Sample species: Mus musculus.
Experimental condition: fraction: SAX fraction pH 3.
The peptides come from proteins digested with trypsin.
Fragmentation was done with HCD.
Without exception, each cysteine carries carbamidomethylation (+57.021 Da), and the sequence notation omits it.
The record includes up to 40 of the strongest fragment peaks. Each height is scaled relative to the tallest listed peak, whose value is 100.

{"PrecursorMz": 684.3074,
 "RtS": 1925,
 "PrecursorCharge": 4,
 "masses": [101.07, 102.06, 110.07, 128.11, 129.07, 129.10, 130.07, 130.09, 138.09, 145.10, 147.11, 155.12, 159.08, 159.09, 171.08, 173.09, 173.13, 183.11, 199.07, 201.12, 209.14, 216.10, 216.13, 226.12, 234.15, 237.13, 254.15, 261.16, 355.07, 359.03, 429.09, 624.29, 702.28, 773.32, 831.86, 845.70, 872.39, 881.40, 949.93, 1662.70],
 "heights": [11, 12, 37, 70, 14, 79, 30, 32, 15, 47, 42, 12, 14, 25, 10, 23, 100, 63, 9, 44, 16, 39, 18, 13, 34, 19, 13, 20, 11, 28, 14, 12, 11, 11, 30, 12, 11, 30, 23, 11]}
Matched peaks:
mz,ion
173.13,a2
129.10,y1-H2O
183.11,b2-H2O
145.10,internal TA-CO
201.12,b2
147.11,y1
110.07,imm H
234.15,y2
130.09,y1-NH3
831.86,y14 2+
881.40,y15 2+
159.09,imm W
949.93,y16 2+
173.09,internal TA
237.13,internal HV
216.13,y2-H2O
209.14,internal HV-CO
159.08,internal AS
254.15,b3-H2O
102.06,imm E
624.29,y10 2+
1662.70,y14
101.07,imm Q
872.39,y15-H2O 2+
Interpretation: VTASSENFHVGENDENQERGNWSK
Probability: 0.90
Mods: none
Calculated monoisotopic mass: 2733.2015 Da
Precursor error: -0.4 ppm
Share of listed intensity explained: 70%
Backbone bonds with an ion: 7 of 23
Protein: Sodium- and chloride-dependent neutral and basic amino acid transporter B(0+) (Slc6a14, Q9JMA9)
Taxon: Mus musculus
Observed mass: 2733.200 Da
Order not fixed by the main ion series: V1-T2, A3-F8, G11-D14, E15-W22